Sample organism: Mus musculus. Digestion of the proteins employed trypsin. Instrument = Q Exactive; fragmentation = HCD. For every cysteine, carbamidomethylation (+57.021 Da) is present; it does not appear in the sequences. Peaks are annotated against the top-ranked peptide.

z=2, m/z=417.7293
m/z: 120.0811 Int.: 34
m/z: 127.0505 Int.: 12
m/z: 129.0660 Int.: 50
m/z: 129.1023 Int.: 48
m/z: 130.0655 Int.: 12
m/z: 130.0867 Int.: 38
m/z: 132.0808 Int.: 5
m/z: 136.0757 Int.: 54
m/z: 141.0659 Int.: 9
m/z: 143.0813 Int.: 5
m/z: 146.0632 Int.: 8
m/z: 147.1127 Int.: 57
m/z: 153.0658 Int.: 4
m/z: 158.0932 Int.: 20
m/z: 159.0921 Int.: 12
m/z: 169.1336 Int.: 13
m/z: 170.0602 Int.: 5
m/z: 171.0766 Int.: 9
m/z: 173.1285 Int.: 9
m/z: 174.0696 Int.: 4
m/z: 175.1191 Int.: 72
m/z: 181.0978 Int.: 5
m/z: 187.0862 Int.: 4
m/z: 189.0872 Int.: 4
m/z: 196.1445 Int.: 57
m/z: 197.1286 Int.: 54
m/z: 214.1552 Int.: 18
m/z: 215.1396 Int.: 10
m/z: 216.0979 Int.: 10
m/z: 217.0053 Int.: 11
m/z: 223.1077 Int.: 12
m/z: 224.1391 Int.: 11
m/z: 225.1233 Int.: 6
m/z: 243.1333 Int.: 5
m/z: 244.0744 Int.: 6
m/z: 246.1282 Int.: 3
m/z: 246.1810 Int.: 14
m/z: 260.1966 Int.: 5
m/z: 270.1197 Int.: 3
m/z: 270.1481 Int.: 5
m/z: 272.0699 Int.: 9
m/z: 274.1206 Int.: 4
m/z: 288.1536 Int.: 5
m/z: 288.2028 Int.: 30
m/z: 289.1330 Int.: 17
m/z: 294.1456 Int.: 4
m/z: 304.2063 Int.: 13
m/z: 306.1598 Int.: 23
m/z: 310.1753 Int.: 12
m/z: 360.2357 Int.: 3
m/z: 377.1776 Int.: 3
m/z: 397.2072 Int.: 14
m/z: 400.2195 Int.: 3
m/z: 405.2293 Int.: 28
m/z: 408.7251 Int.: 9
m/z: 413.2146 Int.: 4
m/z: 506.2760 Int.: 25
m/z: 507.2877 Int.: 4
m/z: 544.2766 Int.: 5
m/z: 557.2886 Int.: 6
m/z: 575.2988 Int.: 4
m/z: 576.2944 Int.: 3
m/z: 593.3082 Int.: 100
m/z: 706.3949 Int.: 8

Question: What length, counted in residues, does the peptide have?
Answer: Peptide length = 7 residues.

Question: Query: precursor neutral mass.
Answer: 833.444 Da, obtained as 2 × (m/z − 1.00728).

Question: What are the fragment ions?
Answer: 175.1191: y1; 306.1598: y2; 405.2293: y3; 506.2760: y4; 593.3082: y5; 706.3949: y6; 158.0932: y1-NH3; 289.1330: y2-NH3; 575.2988: y5-H2O; 288.1536: y5-H2O++; 224.1391: b2-H2O; 225.1233: b2-NH3; 214.1552: a2; 408.7251: precursor-H2O++

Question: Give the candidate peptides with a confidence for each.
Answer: QLSTVMR
Certainty: secure, 99%

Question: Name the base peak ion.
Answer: The peak at m/z 593.3082 is the ion y5, which here means the last 5 residues (STVMR), charge 1+.

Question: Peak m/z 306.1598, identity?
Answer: Ion: y2. m/z: 306.1598. Corresponds to the last 2 residues (MR), charge 1+.

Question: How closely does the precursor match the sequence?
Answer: Error in ppm: +1.3 (calculated m/z 417.7287).

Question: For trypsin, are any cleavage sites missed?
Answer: Zero.